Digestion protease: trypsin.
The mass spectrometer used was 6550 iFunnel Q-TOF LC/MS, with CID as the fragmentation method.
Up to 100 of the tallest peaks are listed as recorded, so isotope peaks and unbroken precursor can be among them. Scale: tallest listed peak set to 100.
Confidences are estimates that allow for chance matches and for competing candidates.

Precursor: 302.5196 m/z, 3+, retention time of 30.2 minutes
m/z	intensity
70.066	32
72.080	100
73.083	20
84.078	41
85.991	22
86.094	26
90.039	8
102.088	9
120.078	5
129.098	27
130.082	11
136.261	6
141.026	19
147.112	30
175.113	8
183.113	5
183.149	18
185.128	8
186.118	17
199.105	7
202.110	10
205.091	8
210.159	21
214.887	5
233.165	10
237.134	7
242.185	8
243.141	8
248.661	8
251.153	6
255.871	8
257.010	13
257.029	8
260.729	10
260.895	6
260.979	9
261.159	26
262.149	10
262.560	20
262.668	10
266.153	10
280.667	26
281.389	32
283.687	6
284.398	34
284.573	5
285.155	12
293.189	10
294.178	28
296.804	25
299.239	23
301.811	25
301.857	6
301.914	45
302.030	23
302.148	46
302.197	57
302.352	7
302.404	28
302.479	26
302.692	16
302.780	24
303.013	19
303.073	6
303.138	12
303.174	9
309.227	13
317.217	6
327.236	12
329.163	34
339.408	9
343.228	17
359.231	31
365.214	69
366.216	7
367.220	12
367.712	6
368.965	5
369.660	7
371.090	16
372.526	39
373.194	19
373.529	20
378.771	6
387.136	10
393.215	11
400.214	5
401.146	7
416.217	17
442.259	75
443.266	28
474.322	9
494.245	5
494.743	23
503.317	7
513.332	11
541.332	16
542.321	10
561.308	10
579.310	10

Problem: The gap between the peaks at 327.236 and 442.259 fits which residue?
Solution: The residue mass of aspartate (D) is 115.027, which matches the gap of 115.023.

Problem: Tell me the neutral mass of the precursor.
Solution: Take the m/z, subtract 1.00728, multiply what remains by 3, and you get 904.537 Da.

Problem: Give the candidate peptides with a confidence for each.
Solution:
- KVVDVAFK, 85%

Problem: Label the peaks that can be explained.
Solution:
* 72.080 = imm. V
* 73.083 = imm. V iso1
* 120.078 = imm. F
* 147.112 = y1+
* 183.113 = y3++
* 210.159 = b2-H2O+
* 294.178 = y2+
* 299.239 = a3+
* 309.227 = b3-H2O+
* 327.236 = b3+
* 365.214 = y3+
* 366.216 = y3+ iso1
* 442.259 = b4+
* 443.266 = b4+ iso1
* 513.332 = a5+
* 541.332 = b5+
* 561.308 = y5-H2O+
* 579.310 = y5+